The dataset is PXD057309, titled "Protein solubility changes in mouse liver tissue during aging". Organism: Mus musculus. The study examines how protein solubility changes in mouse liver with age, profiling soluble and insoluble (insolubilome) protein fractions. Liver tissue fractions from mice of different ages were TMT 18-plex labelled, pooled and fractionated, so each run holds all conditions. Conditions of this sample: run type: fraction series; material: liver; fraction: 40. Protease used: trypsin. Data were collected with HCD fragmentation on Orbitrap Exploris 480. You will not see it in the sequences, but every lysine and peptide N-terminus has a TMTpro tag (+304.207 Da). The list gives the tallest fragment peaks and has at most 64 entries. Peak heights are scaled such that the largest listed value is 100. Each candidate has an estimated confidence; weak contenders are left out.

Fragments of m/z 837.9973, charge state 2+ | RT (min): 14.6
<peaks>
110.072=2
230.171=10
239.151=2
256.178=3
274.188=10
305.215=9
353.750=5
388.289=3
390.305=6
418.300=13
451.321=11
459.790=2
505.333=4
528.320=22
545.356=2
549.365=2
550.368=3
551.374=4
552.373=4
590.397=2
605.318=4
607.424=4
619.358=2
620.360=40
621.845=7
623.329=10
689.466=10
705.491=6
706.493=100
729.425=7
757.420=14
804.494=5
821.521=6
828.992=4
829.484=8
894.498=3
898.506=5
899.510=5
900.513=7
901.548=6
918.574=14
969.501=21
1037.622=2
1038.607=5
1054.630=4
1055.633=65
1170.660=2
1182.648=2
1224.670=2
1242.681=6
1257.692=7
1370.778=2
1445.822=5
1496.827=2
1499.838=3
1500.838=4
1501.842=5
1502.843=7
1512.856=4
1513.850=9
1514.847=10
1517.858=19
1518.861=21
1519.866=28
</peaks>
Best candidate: LSDHPDVRK
Certainty: 0.99
Mods: only the fixed ones
Molecular formula: C61[13C]14H125N17[15N]4O21
Calculated monoisotopic mass: 1673.9710 Da
Bonds covered: 8 of 8
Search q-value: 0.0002
From protein: Cytosolic 10-formyltetrahydrofolate dehydrogenase (Aldh1l1, Q8R0Y6)
Protein positions: 637-645
Species: Mus musculus
Precursor neutral mass: 1673.980 Da
Residues whose order the peaks leave open: none
Ions assigned: 110.072 -> H immonium; 256.178 -> VR internal; 305.215 -> tag ion; 390.305 -> a1; 418.300 -> b1; 451.321 -> y1; 459.790 -> y5^2; 505.333 -> b2; 528.320 -> y6^2; 590.397 -> y2-NH3; 607.424 -> y2; 620.360 -> b3; 689.466 -> y3-NH3; 706.493 -> y3; 729.425 -> a4; 757.420 -> b4; 804.494 -> y4-NH3; 821.521 -> y4; 828.992 -> precursor-H2O^2; 829.484 -> precursor-NH3^2; 901.548 -> y5-NH3; 918.574 -> y5; 969.501 -> b6; 1037.622 -> y6-H2O; 1038.607 -> y6-NH3; 1055.633 -> y6; 1170.660 -> y7; 1224.670 -> b8; 1257.692 -> y8